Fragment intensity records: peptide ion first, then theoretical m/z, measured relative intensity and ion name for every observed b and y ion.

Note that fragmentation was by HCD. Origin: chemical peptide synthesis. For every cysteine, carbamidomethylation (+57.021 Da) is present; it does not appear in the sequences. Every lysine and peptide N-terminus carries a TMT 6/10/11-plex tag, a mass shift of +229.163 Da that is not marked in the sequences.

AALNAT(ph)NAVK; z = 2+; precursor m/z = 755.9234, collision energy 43
301.207,64 <b1>
372.244,78 <b2>
376.276,100 <y1>
475.344,22 <y2>
485.328,40 <b3>
546.381,13 <y3>
599.371,32 <b4>
660.424,10 <y4>
670.409,11 <b5>

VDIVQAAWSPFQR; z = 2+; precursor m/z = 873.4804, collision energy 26
175.119,27 <y1>
329.239,42 <b1>
444.266,100 <b2>
547.299,28 <y4>
557.350,43 <b3>
634.331,34 <y5>
656.418,48 <b4>
784.477,31 <b5>
820.410,23 <y6>
855.514,37 <b6>
891.447,37 <y7>
926.551,46 <b7>
962.484,29 <y8>
1090.543,45 <y9>
1112.630,34 <b8>
1189.611,40 <y10>
1199.662,41 <b9>
1302.695,71 <y11>
1417.722,47 <y12>
1443.783,6 <b11>
1571.842,14 <b12>

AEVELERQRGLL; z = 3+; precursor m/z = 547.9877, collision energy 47
132.102,18 <y1>
245.186,3 <y2>
301.207,32 <b1>
302.207,4 <y3>
371.738,9 <y6^2>
430.250,100 <b2>
436.259,12 <y7^2>
458.309,5 <y4>
492.801,6 <y8^2>
528.798,4 <b7^2>
529.318,39 <b3>
586.367,6 <y5>
592.827,3 <b8^2>
606.857,3 <y10^2>
658.361,31 <b4>
671.378,2 <y11^2>
771.445,4 <b5>
900.488,3 <b6>

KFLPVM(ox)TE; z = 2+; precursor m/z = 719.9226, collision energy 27
148.060,3 <y1>
249.108,17 <y2>
396.144,21 <y3>
472.820,8 <b4^2>
522.354,61 <b5^2>
587.428,12 <b1>
592.265,56 <y5>
595.872,100 <b6^2>
646.396,62 <b7^2>
705.349,6 <y6>
734.497,14 <b2>
847.581,63 <b3>
852.417,2 <y7>
1043.702,16 <b5>
1190.737,6 <b6>

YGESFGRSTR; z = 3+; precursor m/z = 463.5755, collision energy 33
175.119,31 <y1>
260.154,2 <y4^2>
276.167,5 <y2>
288.664,5 <y5^2>
362.198,6 <y6^2>
363.199,22 <y3>
393.234,8 <b1>
405.714,100 <y7^2>
450.255,21 <b2>
470.236,2 <y8^2>
498.746,18 <y9^2>
513.764,10 <b7^2>
557.280,3 <b8^2>
576.321,1 <y5>
579.298,49 <b3>
607.804,15 <b9^2>
666.330,30 <b4>
813.398,2 <b5>
870.419,1 <b6>